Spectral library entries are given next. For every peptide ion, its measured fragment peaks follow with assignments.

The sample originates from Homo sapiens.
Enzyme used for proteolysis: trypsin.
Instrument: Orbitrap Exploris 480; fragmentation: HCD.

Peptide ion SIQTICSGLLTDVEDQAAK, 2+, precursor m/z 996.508
120.081 15
129.066 24
133.076 17
136.075 12
173.129 19 a2
175.119 25
201.123 16 b2
212.103 14
228.454 85
228.486 75
230.112 13
244.093 13
258.145 14 int SGL
286.140 60
325.187 14
329.182 18 b3
385.207 20
412.219 25 b4-18
430.232 18 b4
525.301 12 b5-18
560.313 12
626.343 13
661.315 14 y6
938.994 48
951.984 100
976.446 17 y9
1089.538 18 y10
1140.608 23
1158.634 15
1259.660 16 y12
1269.652 53
1346.689 11 y13
1350.714 12
1368.720 38
1449.688 37 y14
1481.806 18
1562.752 15 y15
1609.854 13
1663.799 13 y16
1708.947 40
Confidence in the match: 90%